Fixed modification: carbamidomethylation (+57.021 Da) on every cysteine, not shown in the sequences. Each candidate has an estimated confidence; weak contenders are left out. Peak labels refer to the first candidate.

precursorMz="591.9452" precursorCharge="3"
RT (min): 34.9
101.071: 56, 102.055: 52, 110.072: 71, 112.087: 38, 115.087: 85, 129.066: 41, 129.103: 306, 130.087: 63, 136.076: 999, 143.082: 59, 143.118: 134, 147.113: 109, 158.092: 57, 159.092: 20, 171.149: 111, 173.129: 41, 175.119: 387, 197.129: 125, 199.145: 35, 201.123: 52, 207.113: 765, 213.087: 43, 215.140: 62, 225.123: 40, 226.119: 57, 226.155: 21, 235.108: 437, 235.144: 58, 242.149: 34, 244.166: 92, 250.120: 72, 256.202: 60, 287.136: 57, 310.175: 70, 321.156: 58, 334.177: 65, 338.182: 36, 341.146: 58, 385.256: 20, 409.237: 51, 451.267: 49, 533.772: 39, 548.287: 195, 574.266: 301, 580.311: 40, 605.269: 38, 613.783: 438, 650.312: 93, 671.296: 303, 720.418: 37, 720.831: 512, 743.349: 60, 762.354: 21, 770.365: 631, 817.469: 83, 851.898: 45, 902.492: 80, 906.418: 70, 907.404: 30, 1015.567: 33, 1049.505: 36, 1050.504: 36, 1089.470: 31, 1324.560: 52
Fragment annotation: 175.119 y1 +R, 338.182 y2 +Y, 451.267 y3 +I, 580.311 y4 +E, 533.772 y8(2+), 613.783 y9(2+) +C, 671.296 y10(2+) +D, 720.831 y11(2+) +V, 770.365 y12(2+) +V, 851.898 y13(2+) +Y, 235.108 b2 +AY, 334.177 b3 +V, 158.092 y1-17, 321.156 y2-17, 1049.505 y8-17, 605.269 y9-17(2+), 1324.560 y10-17, 207.113 a2, 171.149 internal VV-28, 199.145 internal VV, 102.055 imm E, 112.087 imm R-17, 136.076 imm Y, 1050.504 y8-17 13C
Top hit: AYVVDCSNREEIYR (0.99)
Modified residues: only the fixed ones
Precursor error: -0.8 ppm
Matched intensity: 64%
Source protein: 17-beta-hydroxysteroid dehydrogenase 13 (HSD17B13, Q7Z5P4)
Species: Homo sapiens
Precursor neutral mass: 1772.814 Da

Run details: Taxon: Homo sapiens. The sample: material: liver tissue; method: LC-MS/MS, Q Exactive HF. The peptide ions were fragmented by HCD.